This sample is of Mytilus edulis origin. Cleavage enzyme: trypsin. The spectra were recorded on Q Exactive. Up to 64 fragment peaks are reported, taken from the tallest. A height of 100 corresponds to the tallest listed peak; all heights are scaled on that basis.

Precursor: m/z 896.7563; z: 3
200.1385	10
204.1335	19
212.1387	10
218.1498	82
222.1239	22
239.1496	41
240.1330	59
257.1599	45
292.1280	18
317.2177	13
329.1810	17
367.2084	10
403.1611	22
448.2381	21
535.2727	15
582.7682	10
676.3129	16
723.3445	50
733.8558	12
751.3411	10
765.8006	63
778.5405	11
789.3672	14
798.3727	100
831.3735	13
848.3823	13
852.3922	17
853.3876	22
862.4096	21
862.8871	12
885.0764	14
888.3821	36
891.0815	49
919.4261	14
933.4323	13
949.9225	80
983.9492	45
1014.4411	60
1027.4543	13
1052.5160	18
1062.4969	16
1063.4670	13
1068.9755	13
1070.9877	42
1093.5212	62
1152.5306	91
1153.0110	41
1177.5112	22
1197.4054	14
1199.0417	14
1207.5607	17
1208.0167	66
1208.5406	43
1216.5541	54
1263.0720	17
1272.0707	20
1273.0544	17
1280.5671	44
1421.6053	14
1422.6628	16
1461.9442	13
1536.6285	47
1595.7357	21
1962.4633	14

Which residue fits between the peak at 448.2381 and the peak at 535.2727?
The gap comes to 87.0346. The residue that fits is serine (S), residue mass 87.0320.

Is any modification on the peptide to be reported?
Modifications to report: none.

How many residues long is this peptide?
A total of 23 residues.

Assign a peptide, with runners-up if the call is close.
#1 KQQYLESTDEREESIESTSTEAK (almost certain)

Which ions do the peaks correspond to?
y14++	798.3727
y20++	1152.5306
y2	218.1498
y17++	949.9225
y21-NH3++	1208.0167
b9	1093.5212
y18++	1014.4411
b2-NH3	240.1330
y21++	1216.5541
y7	723.3445
precursor-NH3+++	891.0815
b2	257.1599
y22++	1280.5671
y19++	1070.9877
b2-H2O	239.1496
b14-H2O++	853.3876
y4	448.2381
y14	1595.7357
y22-NH3++	1272.0707
internal QY	292.1280
y10	1052.5160
y8	852.3922
y21-H2O++	1207.5607
b22-NH3++	1263.0720
y3-H2O	329.1810
y5	535.2727
y14-H2O++	789.3672
b18-NH3++	1068.9755
y13++	733.8558
y11-NH3++	582.7682
y2-H2O	200.1385
b3-H2O	367.2084